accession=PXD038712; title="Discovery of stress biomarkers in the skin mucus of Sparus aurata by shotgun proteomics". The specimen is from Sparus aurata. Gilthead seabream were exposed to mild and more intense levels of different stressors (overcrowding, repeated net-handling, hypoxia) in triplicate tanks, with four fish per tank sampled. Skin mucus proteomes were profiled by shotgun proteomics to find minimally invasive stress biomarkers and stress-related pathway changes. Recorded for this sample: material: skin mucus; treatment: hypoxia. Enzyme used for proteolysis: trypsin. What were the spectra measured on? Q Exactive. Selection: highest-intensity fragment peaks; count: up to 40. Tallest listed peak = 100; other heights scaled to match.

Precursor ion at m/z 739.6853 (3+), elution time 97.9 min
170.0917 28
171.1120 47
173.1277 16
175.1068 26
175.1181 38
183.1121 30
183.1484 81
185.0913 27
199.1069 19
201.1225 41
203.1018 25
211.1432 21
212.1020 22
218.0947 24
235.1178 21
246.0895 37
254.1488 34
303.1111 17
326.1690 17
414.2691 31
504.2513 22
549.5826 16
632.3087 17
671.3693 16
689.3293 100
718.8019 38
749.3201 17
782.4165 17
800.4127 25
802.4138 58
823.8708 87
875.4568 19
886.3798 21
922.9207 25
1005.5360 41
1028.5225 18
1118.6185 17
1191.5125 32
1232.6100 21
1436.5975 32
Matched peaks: a2 (173.1277), y1 (175.1181), b2-H2O (183.1121), b2 (201.1225), b3-H2O (254.1488), y13++ (718.8019), y6 (749.3201), y15++ (823.8708), y7 (886.3798), y17++ (922.9207), y10 (1191.5125), y13 (1436.5975)
Interpretation: LSATPTPIGGMTGFHMQAEDR, good
Modifications: none
Monoisotopic mass: 2216.0354 Da
Share of listed intensity explained: 33%
Backbone bonds with an ion: 8 of 20
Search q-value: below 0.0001
Protein match: Splicing factor 3B subunit 1 (SF3B1, A0A671YK81)
Measured neutral mass: 2216.034 Da
Residues the ladder does not order: L1-S2, A3-T4, P5-T6, P7-I8, G9-M11, T12-F14, M16-D20
Likely also present: NMGFDIEADAPAVK, charge 2, m/z 739.35; its peaks: b2 (246.0895), b3 (303.1111), y4 (414.2691), y7 (671.3693), y8 (800.4127), y10 (1028.5225), y12 (1232.6100)